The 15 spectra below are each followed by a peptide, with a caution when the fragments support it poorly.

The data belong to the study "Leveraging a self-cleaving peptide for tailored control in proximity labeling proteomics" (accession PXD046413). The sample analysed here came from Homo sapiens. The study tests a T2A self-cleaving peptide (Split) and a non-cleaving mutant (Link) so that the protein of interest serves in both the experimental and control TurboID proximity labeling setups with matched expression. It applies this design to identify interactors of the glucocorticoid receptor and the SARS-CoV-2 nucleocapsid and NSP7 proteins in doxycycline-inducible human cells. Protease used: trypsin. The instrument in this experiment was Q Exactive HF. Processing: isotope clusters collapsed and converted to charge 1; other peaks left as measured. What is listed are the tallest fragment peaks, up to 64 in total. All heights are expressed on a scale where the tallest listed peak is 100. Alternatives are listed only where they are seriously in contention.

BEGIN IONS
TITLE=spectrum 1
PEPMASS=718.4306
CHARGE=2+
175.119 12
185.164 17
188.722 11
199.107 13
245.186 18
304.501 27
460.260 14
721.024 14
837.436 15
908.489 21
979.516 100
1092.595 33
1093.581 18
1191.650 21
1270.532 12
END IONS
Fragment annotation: y2 (245.186) | b8 (837.436) | b9 (908.489) | b10 (979.516) | b11 (1092.595) | b12 (1191.650)
Sequences that fit: {"LTGDLSHLAAIVIL": 0.85}

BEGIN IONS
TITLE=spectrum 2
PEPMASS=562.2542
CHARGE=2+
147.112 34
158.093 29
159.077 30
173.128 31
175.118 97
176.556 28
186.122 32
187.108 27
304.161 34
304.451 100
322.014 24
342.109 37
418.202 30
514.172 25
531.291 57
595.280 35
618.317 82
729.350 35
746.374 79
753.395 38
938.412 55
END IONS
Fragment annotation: -
Sequences that fit: no reliable match

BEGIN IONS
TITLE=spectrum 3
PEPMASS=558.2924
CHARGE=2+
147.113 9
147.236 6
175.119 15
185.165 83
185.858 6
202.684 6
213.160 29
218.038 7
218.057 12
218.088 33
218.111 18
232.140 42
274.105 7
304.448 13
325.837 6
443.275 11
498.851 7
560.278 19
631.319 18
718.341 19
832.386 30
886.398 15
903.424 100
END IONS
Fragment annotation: y1 (175.119) | y2 (232.140) | y5 (560.278) | y6 (631.319) | y7 (718.341) | y8 (832.386) | y9 (903.424) | b2 (213.160) | y9-NH3 (886.398) | a2 (185.165)
Sequences that fit: {"IVANSANVN(+0.98)GR": 0.98}

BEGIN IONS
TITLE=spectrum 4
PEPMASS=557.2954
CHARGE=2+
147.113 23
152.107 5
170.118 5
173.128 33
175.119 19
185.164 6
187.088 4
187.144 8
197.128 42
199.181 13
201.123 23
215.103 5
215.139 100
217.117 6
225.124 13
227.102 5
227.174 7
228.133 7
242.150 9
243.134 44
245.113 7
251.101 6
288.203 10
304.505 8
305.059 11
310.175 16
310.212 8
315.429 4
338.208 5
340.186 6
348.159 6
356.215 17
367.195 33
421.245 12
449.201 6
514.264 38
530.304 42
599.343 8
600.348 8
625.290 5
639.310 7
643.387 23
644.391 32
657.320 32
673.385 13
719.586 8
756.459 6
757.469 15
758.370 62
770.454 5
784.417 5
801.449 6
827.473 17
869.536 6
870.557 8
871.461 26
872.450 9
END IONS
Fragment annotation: y1 (147.113) | y2 (310.175) | y3 (367.195) | y4 (514.264) | y5 (657.320) | y6 (758.370) | y7 (871.461) | b2 (243.134) | b3 (356.215) | y5-H2O (639.310) | b2-H2O (225.124) | b3-H2O (338.208) | a2 (215.139) | int LL-CO (199.181) | int TE(+14.02)-CO (217.117) | int TE(+14.02)-H2O (227.102) | int LL (227.174) | int TE(+14.02) (245.113) | int TE(+14.02)FG (449.201)
Sequences that fit: {"ELLTE(+14.02)FGYK": 0.90}

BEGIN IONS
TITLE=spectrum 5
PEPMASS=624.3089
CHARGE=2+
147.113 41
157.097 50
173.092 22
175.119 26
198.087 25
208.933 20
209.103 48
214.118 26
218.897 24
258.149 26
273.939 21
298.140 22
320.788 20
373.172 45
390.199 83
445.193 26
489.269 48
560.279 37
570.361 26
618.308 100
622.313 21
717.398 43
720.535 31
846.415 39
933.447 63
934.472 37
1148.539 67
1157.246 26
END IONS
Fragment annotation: -
Sequences that fit: not identified

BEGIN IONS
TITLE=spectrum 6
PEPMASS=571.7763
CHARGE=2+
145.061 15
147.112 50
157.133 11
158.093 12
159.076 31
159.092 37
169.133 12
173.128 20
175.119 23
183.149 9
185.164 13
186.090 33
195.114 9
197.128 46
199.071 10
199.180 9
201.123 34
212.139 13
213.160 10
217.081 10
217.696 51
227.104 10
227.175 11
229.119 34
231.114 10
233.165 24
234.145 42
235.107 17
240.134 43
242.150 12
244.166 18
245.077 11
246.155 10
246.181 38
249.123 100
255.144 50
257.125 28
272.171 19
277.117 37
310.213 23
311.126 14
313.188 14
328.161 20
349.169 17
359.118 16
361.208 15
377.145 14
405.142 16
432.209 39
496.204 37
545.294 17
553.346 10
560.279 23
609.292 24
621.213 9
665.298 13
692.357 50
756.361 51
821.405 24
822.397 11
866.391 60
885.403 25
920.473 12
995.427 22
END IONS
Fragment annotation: y1 (147.112) | y2 (234.145) | y3 (349.169) | y4 (496.204) | y5 (609.292) | y6 (756.361) | y7 (885.403) | b2 (159.076) | y4-CH4SO (432.209) | y5-CH4SO (545.294) | y6-CH4SO (692.357) | y7-CH4SO (821.405) | y8-CH4SO (920.473) | b3-H2O (240.134)
Sequences that fit: {"GTVEFIM(+15.99)DSK": 0.99}

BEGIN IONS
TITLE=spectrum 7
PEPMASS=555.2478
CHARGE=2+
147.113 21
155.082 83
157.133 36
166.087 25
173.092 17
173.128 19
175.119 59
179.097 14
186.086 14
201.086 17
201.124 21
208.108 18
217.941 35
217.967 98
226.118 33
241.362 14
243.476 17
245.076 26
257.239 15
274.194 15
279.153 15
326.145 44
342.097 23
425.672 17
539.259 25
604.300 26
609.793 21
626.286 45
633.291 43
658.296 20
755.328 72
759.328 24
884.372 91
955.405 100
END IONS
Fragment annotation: y1 (175.119) | y4 (539.259) | y5 (626.286) | y6 (755.328) | y7 (884.372) | y8 (955.405) | b2 (155.082) | b3 (226.118) | b3-H2O (208.108) | int AE-CO (173.092) | int AE (201.086)
Sequences that fit: {"GPAEESSSW(+3.99)R": 0.85}

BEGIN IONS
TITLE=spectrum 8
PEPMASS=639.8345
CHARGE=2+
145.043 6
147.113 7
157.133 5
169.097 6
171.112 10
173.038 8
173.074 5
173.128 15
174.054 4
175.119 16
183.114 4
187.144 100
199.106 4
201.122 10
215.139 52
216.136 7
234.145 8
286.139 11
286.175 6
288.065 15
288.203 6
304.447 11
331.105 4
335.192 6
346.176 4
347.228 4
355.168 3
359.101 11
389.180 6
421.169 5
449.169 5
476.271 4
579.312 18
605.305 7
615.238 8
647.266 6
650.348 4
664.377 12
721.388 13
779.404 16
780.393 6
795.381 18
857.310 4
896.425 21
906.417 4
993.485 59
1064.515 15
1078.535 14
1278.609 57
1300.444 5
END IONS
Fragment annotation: y1 (147.113) | y2 (234.145) | y3 (347.228) | y4 (476.271) | y5 (605.305) | y6 (795.381) | y7 (896.425) | y8 (993.485) | y9 (1064.515) | b2 (215.139) | b3 (286.175) | y2-H2O (216.136) | a2 (187.144) | int AP (169.097) | int PT-CO (171.112) | int LS-CO (173.128) | int PT (199.106) | int LS (201.122) | int PTW(+3.99) (389.180) | int TW(+3.99)E (421.169) | int PTW(+3.99)EE (647.266)
Sequences that fit: {"TLAPTW(+3.99)EELSK": 0.90}

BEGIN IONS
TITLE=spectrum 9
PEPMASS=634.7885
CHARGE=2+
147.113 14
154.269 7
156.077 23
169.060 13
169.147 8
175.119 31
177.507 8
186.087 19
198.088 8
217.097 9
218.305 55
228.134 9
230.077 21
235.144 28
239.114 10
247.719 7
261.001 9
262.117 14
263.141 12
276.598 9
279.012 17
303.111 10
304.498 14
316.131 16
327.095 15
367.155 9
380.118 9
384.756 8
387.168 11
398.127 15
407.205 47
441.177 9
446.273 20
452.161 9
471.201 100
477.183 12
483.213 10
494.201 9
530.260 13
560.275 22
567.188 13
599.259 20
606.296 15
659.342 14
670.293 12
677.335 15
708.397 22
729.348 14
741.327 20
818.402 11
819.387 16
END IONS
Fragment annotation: y1 (156.077) | y2 (303.111) | y4 (471.201) | y6 (599.259) | y7 (670.293) | y8 (741.327) | b2 (186.087) | y2-CH4SO (239.114) | y4-CH4SO (407.205) | y7-CH4SO (606.296) | y8-CH4SO (677.335) | b2-NH3 (169.060) | b5-NH3 (398.127) | int GGL (228.134) | int DGG (230.077) | int PAM(+15.99) (316.131) | int APAM(+15.99) (387.168)
Sequences that fit: {"ANDGGLAAGAPAM(+15.99)H": 0.99}

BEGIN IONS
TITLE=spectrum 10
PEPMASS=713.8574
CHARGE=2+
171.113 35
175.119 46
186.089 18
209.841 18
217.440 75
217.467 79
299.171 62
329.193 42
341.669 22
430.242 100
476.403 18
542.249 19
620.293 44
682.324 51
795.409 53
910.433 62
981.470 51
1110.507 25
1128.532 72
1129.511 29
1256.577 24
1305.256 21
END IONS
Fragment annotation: y1 (175.119) | y3 (329.193) | y4 (430.242) | y6 (682.324) | y6++ (341.669) | y7 (795.409) | y8 (910.433) | y9 (981.470) | y10 (1128.532) | b2 (171.113) | b3 (299.171) | y11-NH3++ (620.293)
Sequences that fit: {"AVQFADLHDTPGR": 0.99}

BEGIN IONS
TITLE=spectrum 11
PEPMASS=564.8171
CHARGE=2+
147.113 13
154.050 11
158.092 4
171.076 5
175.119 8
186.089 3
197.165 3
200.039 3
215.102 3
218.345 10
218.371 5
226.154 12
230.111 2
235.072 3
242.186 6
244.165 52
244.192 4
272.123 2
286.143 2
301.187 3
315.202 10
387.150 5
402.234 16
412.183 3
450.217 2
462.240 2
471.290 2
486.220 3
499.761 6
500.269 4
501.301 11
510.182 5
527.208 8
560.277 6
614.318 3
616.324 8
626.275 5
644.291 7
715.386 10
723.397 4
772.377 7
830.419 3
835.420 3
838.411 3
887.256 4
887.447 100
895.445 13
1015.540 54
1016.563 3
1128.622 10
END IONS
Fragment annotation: -
Sequences that fit: unknown

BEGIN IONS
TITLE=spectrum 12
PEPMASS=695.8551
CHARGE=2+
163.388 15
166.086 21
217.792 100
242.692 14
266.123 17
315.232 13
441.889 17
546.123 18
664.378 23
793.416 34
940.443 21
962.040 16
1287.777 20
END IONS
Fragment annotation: y1 (166.086) | b3 (266.123) | b7 (664.378) | b8 (793.416) | b9 (940.443)
Sequences that fit: {"GAHLTALEM(+15.99)LTAF": 0.90}

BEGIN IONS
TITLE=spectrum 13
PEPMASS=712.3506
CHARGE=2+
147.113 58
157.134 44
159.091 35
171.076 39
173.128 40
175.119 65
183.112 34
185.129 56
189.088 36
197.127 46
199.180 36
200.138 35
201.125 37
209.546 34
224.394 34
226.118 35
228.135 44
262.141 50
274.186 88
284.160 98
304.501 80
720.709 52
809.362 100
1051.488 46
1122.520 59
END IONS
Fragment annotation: y1 (147.113) | y2 (262.141) | y6 (809.362) | y8 (1051.488) | y9 (1122.520) | b2 (189.088) | b2-H2O (171.076) | b3-H2O (284.160) | int LA-CO (157.134) | int LA (185.129) | imm(W) (159.091)
Sequences that fit: {"STLAEIEDW(+3.99)LDK": 0.85}

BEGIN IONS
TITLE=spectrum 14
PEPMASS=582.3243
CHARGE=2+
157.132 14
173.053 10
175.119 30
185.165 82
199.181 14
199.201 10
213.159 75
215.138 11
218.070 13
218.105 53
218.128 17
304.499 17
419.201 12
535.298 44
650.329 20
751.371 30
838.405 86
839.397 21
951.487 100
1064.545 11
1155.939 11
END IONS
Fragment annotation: y1 (175.119) | y4 (535.298) | y5 (650.329) | y6 (751.371) | y7 (838.405) | y8 (951.487) | b2 (213.159) | y3-NH3 (419.201) | a2 (185.165)
Sequences that fit: {"VLISTDVW(+3.99)AR": 0.85}

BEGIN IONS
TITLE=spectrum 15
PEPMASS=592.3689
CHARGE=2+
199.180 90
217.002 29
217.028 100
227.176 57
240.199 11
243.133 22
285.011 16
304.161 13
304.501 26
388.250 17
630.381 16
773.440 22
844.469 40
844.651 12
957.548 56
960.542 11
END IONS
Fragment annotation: y3 (388.250) | y5 (630.381) | y6 (773.440) | y7 (844.469) | y8 (957.548) | b2 (227.176) | a2 (199.180) | int LE (243.133)
Sequences that fit: {"ILLAE(+14.02)LEQLK": 0.85}